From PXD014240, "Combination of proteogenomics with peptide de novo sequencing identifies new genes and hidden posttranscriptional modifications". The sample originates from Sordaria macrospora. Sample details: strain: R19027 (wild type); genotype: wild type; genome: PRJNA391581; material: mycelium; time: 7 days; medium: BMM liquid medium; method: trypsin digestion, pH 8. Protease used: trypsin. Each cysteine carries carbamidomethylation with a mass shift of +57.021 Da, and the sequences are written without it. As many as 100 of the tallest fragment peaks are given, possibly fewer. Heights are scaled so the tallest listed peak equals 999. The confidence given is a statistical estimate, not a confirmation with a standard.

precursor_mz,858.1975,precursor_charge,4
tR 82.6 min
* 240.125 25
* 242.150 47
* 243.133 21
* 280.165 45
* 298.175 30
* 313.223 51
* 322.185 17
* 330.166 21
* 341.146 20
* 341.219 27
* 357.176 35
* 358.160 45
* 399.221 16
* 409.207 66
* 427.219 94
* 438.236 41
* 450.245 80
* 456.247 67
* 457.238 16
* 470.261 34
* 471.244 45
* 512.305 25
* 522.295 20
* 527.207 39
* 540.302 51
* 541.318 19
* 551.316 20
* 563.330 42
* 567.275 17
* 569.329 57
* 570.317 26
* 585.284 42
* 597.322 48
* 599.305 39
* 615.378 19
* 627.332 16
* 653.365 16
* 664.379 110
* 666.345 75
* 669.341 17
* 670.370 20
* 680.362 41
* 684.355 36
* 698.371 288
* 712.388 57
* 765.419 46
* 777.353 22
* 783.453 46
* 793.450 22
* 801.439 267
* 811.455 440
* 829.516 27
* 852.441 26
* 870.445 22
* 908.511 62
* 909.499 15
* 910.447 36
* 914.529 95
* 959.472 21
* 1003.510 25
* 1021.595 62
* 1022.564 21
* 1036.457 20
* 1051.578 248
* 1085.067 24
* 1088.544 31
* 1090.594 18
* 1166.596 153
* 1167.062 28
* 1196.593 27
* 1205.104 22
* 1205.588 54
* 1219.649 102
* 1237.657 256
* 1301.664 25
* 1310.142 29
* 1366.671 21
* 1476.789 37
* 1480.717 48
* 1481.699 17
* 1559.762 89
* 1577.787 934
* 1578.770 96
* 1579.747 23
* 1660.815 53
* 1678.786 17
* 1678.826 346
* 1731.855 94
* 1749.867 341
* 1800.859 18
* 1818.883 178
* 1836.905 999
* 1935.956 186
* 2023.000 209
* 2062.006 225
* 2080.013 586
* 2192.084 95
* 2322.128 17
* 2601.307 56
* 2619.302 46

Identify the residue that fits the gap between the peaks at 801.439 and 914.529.
The residue mass of leucine or isoleucine (L/I) is 113.084, which matches the gap of 113.090.

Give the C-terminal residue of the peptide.
R, arginine.

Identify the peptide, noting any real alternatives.
* VGAIDIEIPISEIGSVSATPNEADHIHTIQFR	0.99

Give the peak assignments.
242.15 int(IQ); 243.13 int(IE); 280.17 int(PIS-H2O); 298.18 int(PIS); 313.22 a4; 322.19 y2; 330.17 int(ISE); 341.15 int(PNE); 341.22 b4; 357.18 int(GAID); 358.16 int(DIE); 427.22 int(PISE); 438.24 b5-H2O; 450.25 y3; 456.25 b5; 471.24 int(IDIE); 527.21 int(PNEAD); 540.30 int(PISEI); 551.32 b6-H2O; 563.33 y4; 569.33 b6; 597.32 int(PISEIG); 664.38 y5; 680.36 b7-H2O; 698.37 b7; 793.45 b8-H2O; 801.44 y6; 811.46 b8; 908.51 b9; 910.45 y16-NH3^2; 914.53 y7; 959.47 y17-H2O^2; 1003.51 y18-NH3^2; 1021.60 b10; 1051.58 y8; 1088.54 y20-NH3^2; 1090.59 b11-H2O; 1166.60 y9; 1196.59 y22-NH3^2; 1205.10 y22^2; 1219.65 b12-H2O; 1237.66 b12; 1301.66 y24-NH3^2; 1310.14 y24^2; 1366.67 y11; 1476.79 b15-H2O; 1480.72 y12; 1559.76 y13-H2O; 1577.79 y13; 1660.82 y14-H2O; 1678.83 y14; 1731.86 y15-H2O; 1749.87 y15; 1818.88 y16-H2O; 1836.91 y16; 1935.96 y17; 2023.00 y18; 2062.01 y19-H2O; 2080.01 y19; 2322.13 y21; 2601.31 y24-H2O; 2619.30 y24

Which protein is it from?
Putative phospholipase (SMACR_07063, A0A8S8ZTS7), residues 23 to 54.

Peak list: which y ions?
y2, y3, y4, y5, y6, y7, y8, y9, y11, y12, y13, y14, y15, y16, y17, y18, y19, y21, y22 and y24.